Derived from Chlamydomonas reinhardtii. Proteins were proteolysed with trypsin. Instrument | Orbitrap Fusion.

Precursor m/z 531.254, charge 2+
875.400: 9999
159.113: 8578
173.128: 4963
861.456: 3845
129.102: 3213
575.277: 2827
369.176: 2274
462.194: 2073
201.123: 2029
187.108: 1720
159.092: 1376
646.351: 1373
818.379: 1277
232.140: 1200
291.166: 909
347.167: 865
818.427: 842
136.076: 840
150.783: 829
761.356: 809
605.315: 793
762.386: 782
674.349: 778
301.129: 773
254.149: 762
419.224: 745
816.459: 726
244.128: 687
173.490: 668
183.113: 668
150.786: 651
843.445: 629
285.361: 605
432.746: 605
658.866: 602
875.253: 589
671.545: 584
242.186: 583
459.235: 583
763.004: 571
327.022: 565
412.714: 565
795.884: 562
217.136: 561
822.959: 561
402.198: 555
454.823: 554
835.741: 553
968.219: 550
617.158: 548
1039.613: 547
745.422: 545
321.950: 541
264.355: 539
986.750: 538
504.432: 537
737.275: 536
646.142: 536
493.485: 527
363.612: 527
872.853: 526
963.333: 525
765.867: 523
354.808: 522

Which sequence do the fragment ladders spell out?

At charge 2+, a precursor m/z of 531.254 gives a neutral mass of 1060.493 Da.

y series, reading in from the C-terminus, initial value water plus a proton (19.018):
y2 232.140: +213.122 = possibly G + R, or N + V
y3 347.167: +115.027 = D
y4 462.194: +115.027 = D
y5 575.277: +113.083 = L/I
y6 761.356: +186.079 = W
y7 818.379: +57.023 = G
y8 875.400: +57.021 = G
Step from the final y ion to the whole peptide (MH+): 186.10 = possibly S + V

The b ladder begins at 1.007 (a proton) and is read from the N-terminus:
b2 187.108: +186.101 = possibly S + V
b3 244.128: +57.020 = G

What the steps support is [gap 186.101]GGWLDD[gap 213.122]; they leave the rest open. Read L as L or I.

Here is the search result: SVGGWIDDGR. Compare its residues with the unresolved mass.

Gap 186.101 -> SV (186.100)
Gap 213.122 -> GR (213.123)
Calculated mass 1060.494 Da; observed 1060.493 Da.

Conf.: 0.99
Labelled peaks: 159.092 [imm. W], 159.113 [a2+], 187.108 [b2+], 232.140 [y2+], 244.128 [b3+], 301.129 [internal GGW], 347.167 [y3+], 462.194 [y4+], 575.277 [y5+], 761.356 [y6+], 818.379 [y7+], 875.400 [y8+]